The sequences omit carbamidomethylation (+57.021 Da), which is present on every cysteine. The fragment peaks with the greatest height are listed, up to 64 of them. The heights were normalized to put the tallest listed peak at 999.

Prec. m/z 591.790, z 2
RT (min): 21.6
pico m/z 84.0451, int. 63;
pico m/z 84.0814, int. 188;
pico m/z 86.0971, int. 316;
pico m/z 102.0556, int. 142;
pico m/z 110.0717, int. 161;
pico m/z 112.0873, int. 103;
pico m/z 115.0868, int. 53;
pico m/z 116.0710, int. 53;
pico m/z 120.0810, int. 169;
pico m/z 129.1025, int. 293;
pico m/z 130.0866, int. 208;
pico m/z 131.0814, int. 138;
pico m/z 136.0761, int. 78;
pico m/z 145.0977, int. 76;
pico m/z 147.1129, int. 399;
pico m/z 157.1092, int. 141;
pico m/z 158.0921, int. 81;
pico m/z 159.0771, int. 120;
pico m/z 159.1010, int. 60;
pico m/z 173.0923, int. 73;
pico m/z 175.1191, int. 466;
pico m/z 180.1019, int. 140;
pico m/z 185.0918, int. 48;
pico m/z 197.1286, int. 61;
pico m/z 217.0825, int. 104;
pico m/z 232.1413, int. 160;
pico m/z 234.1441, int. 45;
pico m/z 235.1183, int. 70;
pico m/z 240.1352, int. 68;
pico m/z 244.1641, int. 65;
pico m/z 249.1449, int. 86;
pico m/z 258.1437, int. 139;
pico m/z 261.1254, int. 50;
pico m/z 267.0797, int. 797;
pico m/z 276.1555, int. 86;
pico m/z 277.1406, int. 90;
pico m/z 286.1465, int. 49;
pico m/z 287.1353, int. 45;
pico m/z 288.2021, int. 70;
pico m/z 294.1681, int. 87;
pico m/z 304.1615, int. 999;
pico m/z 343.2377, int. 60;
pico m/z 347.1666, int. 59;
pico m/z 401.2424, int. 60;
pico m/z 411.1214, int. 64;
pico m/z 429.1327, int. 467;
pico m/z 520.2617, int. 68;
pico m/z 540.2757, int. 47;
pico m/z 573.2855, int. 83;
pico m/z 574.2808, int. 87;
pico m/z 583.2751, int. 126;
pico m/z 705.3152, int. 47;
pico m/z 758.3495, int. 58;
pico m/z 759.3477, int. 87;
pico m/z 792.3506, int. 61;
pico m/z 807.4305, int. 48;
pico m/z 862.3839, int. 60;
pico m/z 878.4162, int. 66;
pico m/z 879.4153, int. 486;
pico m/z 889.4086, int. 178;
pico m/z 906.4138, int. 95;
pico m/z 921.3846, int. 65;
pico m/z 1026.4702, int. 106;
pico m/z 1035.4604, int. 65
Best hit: RHPEIMDER
Match confidence: 99%
Theoretical neutral mass: 1181.5611 Da | Matched intensity: 42% | Bond coverage: 6 of 8 | From protein: NADH dehydrogenase [ubiquinone] 1 beta subcomplex subunit 10 (ndub-10, Q93831) | Protein's organism: Caenorhabditis elegans | Measured neutral mass: 1181.565 Da | Order not shown by the fragments: I5-D7
Assigned peaks: 84.05 -> imm(E-18) | 86.10 -> imm(L/I) | 102.06 -> imm(E) | 110.07 -> imm(H) | 112.09 -> imm(R-17) | 157.11 -> y1-18 | 158.09 -> y1-17 | 175.12 -> y1 | 276.16 -> b2-18 | 277.14 -> b2-17 | 287.14 -> y2-17 | 294.17 -> b2 | 304.16 -> y2 | 520.26 -> b4 | 583.28 -> prec-17^2 | 792.35 -> y6 | 862.38 -> b7-17 | 879.42 -> b7 | 889.41 -> y7 | 1026.47 -> y8

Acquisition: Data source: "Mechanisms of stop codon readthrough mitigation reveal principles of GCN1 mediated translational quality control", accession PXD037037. Organisms in this study: Caenorhabditis elegans and Homo sapiens. Proteins were cut into peptides with trypsin. Instrument used: Q Exactive HF. Fragmentation used: HCD.